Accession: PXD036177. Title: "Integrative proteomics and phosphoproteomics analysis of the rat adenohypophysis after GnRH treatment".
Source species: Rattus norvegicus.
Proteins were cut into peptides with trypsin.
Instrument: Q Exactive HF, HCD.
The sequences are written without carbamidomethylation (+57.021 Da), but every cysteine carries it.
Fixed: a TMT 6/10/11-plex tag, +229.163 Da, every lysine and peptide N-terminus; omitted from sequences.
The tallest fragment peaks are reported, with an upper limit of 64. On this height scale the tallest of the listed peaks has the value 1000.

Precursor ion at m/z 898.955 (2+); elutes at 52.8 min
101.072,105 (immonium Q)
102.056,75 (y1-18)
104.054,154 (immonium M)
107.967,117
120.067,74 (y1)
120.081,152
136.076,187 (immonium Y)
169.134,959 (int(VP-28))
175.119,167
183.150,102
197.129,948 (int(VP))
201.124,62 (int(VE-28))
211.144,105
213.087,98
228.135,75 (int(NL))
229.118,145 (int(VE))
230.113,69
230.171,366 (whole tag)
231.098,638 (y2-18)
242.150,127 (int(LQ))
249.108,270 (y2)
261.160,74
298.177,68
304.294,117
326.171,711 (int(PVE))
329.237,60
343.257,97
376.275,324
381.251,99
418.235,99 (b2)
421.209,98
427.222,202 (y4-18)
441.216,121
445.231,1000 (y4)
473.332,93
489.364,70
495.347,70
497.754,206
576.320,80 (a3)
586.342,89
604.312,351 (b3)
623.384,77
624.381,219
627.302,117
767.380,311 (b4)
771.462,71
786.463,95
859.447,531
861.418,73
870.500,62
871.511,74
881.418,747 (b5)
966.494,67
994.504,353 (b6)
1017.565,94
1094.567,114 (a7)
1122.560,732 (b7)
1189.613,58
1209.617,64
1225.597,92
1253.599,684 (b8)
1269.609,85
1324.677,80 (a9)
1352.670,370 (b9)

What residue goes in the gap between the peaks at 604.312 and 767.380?
The spacing of 163.068 matches tyrosine (Y), whose residue mass is 163.063.

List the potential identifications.
GMWYNLQMVPVET (0.99)

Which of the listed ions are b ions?
b2, b3, b4, b5, b6, b7, b8 and b9.

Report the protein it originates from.
Lysosomal alpha-glucosidase (Gaa, Q6P7A9), residues 770 to 782.

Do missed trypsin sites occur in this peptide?
None were missed.

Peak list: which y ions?
y1, y2 and y4.